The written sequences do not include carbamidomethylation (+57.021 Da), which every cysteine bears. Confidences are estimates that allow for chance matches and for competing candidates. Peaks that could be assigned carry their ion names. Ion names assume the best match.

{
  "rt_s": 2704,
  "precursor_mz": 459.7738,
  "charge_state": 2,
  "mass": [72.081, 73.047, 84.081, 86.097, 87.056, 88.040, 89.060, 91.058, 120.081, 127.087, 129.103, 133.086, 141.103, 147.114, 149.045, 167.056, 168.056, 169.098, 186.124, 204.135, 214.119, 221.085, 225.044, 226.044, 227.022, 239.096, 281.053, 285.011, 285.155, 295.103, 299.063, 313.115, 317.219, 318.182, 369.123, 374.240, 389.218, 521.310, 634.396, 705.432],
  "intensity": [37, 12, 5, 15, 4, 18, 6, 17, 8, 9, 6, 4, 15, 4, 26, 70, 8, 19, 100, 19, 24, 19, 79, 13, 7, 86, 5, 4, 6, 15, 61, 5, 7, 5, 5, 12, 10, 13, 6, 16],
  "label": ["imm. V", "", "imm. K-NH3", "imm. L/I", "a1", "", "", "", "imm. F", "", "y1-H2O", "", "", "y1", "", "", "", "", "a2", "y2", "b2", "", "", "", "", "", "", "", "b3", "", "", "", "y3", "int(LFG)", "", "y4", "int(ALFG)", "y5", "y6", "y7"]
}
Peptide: NVALFGIGK
Certainty: 0.99
Error: -0.4 ppm
Matched intensity: 37%
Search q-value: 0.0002
Measured neutral mass: 917.533 Da
Residues the ladder does not order: N1-V2

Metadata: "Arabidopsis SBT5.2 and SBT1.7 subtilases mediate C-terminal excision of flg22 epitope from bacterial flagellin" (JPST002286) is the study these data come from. Sample conditions: organism: Arabidopsis thaliana; strain: Columbia; material: submerged culture medium; genotype: wild type; medium: B5 liquid medium with 1% sucrose; extract: Lys-C/trypsin digest. Proteolysis was carried out with trypsin. Mass spectrometer: Q Exactive. Fragmentation method: HCD.